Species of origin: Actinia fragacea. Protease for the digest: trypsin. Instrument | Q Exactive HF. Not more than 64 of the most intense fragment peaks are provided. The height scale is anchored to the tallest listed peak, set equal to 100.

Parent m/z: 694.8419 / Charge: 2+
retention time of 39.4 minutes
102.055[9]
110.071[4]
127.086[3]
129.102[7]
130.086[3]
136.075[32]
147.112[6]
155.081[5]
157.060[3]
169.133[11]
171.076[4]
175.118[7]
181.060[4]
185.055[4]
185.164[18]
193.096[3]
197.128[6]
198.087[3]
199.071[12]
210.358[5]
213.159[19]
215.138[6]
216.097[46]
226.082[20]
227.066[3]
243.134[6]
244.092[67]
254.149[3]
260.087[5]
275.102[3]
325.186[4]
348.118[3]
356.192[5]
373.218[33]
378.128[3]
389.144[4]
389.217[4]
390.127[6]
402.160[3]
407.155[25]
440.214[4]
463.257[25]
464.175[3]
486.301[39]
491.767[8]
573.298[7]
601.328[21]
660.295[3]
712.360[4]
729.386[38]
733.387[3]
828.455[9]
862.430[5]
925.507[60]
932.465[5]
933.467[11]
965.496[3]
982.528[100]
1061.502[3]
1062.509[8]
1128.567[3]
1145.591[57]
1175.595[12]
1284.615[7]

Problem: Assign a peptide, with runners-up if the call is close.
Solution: NEYGPVQDLPTR
Estimated confidence: confident

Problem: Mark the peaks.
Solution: 175.118 = y1 | 373.218 = y3 | 486.301 = y4 | 601.328 = y5 | 729.386 = y6 | 828.455 = y7 | 925.507 = y8 | 463.257 = y8(2+) | 982.528 = y9 | 491.767 = y9(2+) | 1145.591 = y10 | 573.298 = y10(2+) | 244.092 = b2 | 407.155 = b3 | 464.175 = b4 | 660.295 = b6 | 356.192 = y3-NH3 | 712.360 = y6-NH3 | 965.496 = y9-NH3 | 1128.567 = y10-NH3 | 226.082 = b2-H2O | 227.066 = b2-NH3 | 389.144 = b3-H2O | 390.127 = b3-NH3 | 216.097 = a2 | 127.086 = internal GP-CO | 155.081 = internal GP | 169.133 = internal PV-CO | 197.128 = internal PV | 254.149 = internal GPV | 325.186 = internal PVQ | 440.214 = internal PVQD | 102.055 = imm(E) | 136.075 = imm(Y)

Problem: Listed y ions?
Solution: y1, y3, y4, y5, y6, y7, y8, y9 and y10.